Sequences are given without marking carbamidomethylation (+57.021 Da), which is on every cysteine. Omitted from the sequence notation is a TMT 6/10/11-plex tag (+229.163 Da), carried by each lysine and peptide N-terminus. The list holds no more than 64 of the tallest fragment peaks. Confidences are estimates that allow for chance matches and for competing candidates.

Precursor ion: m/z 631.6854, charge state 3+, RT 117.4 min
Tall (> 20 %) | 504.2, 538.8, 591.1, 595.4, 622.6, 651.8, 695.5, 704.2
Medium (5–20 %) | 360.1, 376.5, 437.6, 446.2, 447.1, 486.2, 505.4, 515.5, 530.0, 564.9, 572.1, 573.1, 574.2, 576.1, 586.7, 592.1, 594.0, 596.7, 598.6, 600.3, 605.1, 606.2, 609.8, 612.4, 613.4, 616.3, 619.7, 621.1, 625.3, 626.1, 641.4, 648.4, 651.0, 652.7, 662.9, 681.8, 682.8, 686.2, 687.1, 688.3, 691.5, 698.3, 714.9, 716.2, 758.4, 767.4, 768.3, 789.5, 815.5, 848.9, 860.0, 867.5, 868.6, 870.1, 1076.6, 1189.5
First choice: LGLQYSQGLISGSNAR (almost certain, 99%)
Calculated monoisotopic mass: 1892.0319 Da
Precursor error: +1.3 ppm
Intensity explained: 60%
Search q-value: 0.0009
Measured neutral mass: 1892.034 Da
Order not shown by the fragments: L1-Q4, Y5-Q7, N14-A15
Fragment ions: 695.5 -> b11^2 | 651.8 -> b10^2 | 595.4 -> b9^2 | 591.1 -> y6 | 504.2 -> y5 | 704.2 -> y7 | 538.8 -> b8^2 | 714.9 -> b12-18^2 | 686.2 -> y7-18 or b11-18^2 | 681.8 -> y13-18^2 | 505.4 -> y5+i | 592.1 -> y6+i | 860.0 -> b15^2 | 447.1 -> y4 | 360.1 -> y3 | 486.2 -> y5-18 | 1076.6 -> b8 | 815.5 -> b14-18^2 | 758.4 -> b13-18^2 | 437.6 -> y9^2 | 641.4 -> b4 | 1189.5 -> b9

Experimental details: Species listed for the study: Homo sapiens and Mus musculus. The sample: material: hippocampus; tmt channels: Ubqln2 knockout and wild type littermates mixed; method: TMT10-plex SPS-MS3, Orbitrap Fusion; fraction: 6. The protease used was trypsin. Fragmentation used: CID. The fragment scans are low resolution (about ±0.5 m/z).